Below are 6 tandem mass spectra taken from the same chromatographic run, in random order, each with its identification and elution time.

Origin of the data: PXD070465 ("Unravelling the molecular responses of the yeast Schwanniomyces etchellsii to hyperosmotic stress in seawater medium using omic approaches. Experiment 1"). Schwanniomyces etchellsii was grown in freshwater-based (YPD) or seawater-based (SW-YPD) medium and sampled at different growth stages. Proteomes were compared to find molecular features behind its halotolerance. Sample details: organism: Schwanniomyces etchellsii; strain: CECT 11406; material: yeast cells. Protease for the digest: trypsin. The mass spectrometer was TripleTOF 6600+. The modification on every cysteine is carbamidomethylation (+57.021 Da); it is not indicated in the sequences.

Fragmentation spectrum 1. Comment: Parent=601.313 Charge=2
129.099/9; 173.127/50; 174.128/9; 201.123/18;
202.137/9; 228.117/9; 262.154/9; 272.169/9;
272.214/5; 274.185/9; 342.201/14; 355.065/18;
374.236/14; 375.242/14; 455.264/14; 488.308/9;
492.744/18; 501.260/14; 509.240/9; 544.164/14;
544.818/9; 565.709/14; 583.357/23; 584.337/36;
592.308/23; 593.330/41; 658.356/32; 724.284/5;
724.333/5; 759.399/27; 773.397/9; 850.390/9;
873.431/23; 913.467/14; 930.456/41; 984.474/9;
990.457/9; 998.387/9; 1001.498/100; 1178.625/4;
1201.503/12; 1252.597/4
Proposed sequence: TVAGNTGPELSR
Confidence: almost certain
Annotated peaks:
a(2)+	173.127
b(2)+	201.123
y(2)+	262.154
y(3)+	375.242
y(10)-NH3++	492.744
y(10)++	501.260
parent-H2O++	592.308
y(6)+	658.356
y(7)+	759.399
y(8)+	873.431
y(9)+	930.456
y(10)-NH3+	984.474
y(10)+	1001.498
tR = 8.7 min

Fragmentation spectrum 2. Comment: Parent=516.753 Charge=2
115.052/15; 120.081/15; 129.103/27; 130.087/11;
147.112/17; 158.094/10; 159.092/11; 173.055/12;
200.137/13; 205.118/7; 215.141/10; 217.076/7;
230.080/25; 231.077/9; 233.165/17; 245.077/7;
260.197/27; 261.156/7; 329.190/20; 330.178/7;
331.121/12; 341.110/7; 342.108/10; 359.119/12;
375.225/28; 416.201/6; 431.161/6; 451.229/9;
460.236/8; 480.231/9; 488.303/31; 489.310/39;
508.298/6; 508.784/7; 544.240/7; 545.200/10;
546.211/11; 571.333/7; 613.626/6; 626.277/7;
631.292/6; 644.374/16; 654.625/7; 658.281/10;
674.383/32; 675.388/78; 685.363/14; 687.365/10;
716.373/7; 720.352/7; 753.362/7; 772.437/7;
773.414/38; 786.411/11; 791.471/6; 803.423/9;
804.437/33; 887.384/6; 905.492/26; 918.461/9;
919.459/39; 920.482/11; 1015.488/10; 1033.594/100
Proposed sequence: GGDEWIDLK
Confidence: almost certain
Annotated peaks:
b(2)+	115.052
y(1)-H2O+	129.103
y(1)-NH3+	130.087
y(1)+	147.112
immonium W	159.092
b(3)+	230.080
y(2)+	260.197
y(5)-NH3++	329.190
b(4)-H2O+	341.110
b(4)+	359.119
y(3)+	375.225
y(4)+	488.303
DEWI internal	544.240
b(5)+	545.200
b(6)+	658.281
y(5)+	674.383
y(6)-NH3+	786.411
y(6)+	803.423
y(7)+	918.461
tR = 21.7 min

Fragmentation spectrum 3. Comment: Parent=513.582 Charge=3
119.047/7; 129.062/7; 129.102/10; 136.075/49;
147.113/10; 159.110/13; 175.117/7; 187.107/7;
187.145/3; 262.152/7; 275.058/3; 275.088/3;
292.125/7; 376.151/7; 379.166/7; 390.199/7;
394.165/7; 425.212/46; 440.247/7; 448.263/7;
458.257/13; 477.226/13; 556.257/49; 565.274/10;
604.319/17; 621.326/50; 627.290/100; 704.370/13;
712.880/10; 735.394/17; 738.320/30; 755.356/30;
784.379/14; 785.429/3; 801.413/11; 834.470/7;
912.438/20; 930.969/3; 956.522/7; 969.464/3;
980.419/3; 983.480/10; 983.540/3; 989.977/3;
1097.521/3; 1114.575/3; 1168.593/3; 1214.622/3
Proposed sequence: KVTEYYQAMYSR
Confidence: almost certain
Annotated peaks:
immonium Y	136.075
y(1)+	175.117
y(2)+	262.152
y(3)+	425.212
b(4)-H2O+	440.247
b(4)+	458.257
y(4)+	556.257
b(5)+	621.326
y(5)+	627.290
y(6)-NH3+	738.320
y(6)+	755.356
b(6)+	784.379
b(7)+	912.438
b(8)+	983.480
tR = 14.8 min

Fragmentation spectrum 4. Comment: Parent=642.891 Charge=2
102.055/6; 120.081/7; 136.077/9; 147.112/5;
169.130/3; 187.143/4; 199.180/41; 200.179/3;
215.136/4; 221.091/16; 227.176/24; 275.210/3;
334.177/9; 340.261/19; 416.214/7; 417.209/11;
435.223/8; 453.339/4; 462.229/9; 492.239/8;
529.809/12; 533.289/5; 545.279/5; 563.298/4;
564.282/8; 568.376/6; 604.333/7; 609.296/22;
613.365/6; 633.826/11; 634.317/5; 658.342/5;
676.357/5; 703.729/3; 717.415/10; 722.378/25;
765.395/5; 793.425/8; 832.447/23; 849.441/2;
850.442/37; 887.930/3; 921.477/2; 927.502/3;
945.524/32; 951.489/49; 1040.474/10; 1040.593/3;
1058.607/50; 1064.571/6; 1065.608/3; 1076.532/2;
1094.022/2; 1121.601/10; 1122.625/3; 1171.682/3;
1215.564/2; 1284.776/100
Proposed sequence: LILLDLAEEKK
Confidence: almost certain
Annotated peaks:
immonium E	102.055
y(1)+	147.112
a(2)+	199.180
b(2)+	227.176
y(2)+	275.210
b(3)+	340.261
b(4)+	453.339
y(9)++	529.809
y(4)+	533.289
b(5)+	568.376
y(5)+	604.333
y(6)+	717.415
y(7)+	832.447
y(8)-H2O+	927.502
y(8)+	945.524
y(9)-H2O+	1040.593
y(9)+	1058.607
y(10)+	1171.682
parent+	1284.776
Probably mixed in: YGLTGAIFATDR, charge 2, m/z 642.83; its peaks: b(2)+ 221.091, b(3)+ 334.177, b(4)+ 435.223, y(4)+ 462.229, y(5)+ 609.296, y(7)+ 793.425, y(8)+ 850.442, y(9)+ 951.489, y(10)+ 1064.571, y(11)+ 1121.601
tR = 25.3 min

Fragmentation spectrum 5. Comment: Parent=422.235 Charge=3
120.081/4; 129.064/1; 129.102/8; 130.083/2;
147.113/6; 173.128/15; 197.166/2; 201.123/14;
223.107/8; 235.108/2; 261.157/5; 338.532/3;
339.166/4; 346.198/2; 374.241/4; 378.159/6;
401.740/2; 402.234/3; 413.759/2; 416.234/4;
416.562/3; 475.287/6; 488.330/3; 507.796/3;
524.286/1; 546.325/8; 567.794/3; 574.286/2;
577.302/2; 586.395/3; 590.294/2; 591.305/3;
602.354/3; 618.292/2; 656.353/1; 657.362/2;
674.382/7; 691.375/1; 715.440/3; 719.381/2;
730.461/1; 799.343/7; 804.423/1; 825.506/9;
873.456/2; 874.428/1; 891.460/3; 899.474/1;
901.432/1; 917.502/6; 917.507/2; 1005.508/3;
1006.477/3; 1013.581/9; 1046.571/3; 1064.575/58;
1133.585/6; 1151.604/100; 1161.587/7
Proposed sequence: LSFDKQATINK
Confidence: almost certain
Annotated peaks:
immonium F	120.081
y(1)-H2O+	129.102
y(1)+	147.113
a(2)+	173.128
b(2)+	201.123
SF internal	235.108
y(2)+	261.157
y(3)+	374.241
y(7)++	401.740
parent-H2O+++	416.234
parent-NH3+++	416.562
y(4)+	475.287
y(9)-NH3++	524.286
y(5)+	546.325
y(10)-NH3++	567.794
b(5)-NH3+	574.286
y(6)-NH3+	657.362
y(6)+	674.382
a(6)+	691.375
b(6)+	719.381
b(8)-H2O+	873.456
b(8)-NH3+	874.428
b(8)+	891.460
y(8)+	917.507
y(9)-H2O+	1046.571
y(9)+	1064.575
y(10)-H2O+	1133.585
y(10)+	1151.604
tR = 11.2 min

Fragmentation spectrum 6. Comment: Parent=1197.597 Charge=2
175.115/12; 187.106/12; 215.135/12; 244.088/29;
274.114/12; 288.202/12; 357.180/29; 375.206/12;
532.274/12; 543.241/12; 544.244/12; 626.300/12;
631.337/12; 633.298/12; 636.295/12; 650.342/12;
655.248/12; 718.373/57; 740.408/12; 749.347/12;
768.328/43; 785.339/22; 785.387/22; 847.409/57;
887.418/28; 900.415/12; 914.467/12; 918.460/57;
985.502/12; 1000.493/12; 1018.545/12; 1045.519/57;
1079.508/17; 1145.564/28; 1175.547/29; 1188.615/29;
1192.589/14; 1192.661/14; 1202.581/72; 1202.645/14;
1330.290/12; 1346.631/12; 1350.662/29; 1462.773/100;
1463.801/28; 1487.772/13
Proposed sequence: EIGEENIFLFGNLAESVDELR
Confidence: almost certain
Annotated peaks:
SV internal	187.106
a(2)+	215.135
y(2)+	288.202
y(4)+	532.274
y(5)+	631.337
b(6)-NH3+	655.248
y(6)+	718.373
b(7)-NH3+	768.328
y(7)+	847.409
y(8)+	918.460
b(9)+	1045.519
y(10)+	1145.564
b(10)-NH3+	1175.547
b(10)+	1192.589
y(11)+	1202.581
b(12)-NH3+	1346.631
y(13)+	1462.773
tR = 41.9 min